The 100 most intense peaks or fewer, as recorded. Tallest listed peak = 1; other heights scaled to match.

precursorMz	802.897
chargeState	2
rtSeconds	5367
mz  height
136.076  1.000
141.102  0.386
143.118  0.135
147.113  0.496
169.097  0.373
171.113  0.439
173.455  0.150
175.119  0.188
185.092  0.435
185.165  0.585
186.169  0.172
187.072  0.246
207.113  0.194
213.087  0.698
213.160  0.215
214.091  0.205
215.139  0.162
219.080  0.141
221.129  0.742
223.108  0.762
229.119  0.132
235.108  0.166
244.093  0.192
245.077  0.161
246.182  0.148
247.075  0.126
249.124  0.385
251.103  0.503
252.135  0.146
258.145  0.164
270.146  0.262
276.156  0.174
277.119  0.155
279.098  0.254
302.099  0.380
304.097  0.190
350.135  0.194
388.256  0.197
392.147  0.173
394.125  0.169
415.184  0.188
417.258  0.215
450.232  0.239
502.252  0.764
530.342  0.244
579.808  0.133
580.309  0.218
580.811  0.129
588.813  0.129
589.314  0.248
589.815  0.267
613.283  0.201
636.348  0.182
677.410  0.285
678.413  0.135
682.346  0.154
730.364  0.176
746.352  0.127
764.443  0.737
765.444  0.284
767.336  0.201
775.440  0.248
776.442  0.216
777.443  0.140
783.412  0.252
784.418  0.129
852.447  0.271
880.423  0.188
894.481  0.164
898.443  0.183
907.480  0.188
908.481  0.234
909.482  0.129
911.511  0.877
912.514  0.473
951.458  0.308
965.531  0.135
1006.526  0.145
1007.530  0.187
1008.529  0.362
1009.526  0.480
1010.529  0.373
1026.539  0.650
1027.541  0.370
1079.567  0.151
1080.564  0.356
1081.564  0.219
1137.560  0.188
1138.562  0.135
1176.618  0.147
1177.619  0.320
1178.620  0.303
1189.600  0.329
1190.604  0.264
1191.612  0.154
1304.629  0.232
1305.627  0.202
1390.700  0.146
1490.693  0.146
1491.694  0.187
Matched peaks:
  136.08 imm(Y)
  143.12 a2
  147.11 y1
  171.11 b2
  302.10 internal GED
  350.14 internal DFS
  394.13 internal DYD
  415.18 b4
  417.26 y3
  530.34 y4
  677.41 y5
  678.41 y5 iso1
  764.44 y6
  765.44 y6 iso1
  894.48 y7-NH3
  911.51 y7
  912.51 y7 iso1
  1008.53 y8-H2O
  1009.53 y8-H2O iso1
  1010.53 y8-H2O iso2
  1026.54 y8
  1027.54 y8 iso1
  1189.60 y9
  1190.60 y9 iso1
  1191.61 y9 iso2
  1304.63 y10
  1305.63 y10 iso1
  1490.69 y12
  1491.69 y12 iso1
Sequence: IGEDYDFSFLNRK picked at isotope +1
Confidence: 0.90
Other possibilities: n/a
Monoisotopic mass: 1602.7678 Da | Matched intensity: 37% | Backbone bonds with an ion: 11 of 12 | Measured neutral mass: 1603.779 Da (M+1 peak)

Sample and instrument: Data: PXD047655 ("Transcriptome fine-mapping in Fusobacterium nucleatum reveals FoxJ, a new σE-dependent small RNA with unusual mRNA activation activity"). The biological material was derived from Fusobacterium nucleatum subsp. nucleatum ATCC 23726. Conditions of this sample: strain: ATCC 23726; material: cells; genome: NZ_CP028109.1. Protease for the digest: trypsin. These are HCD spectra acquired on Orbitrap Fusion.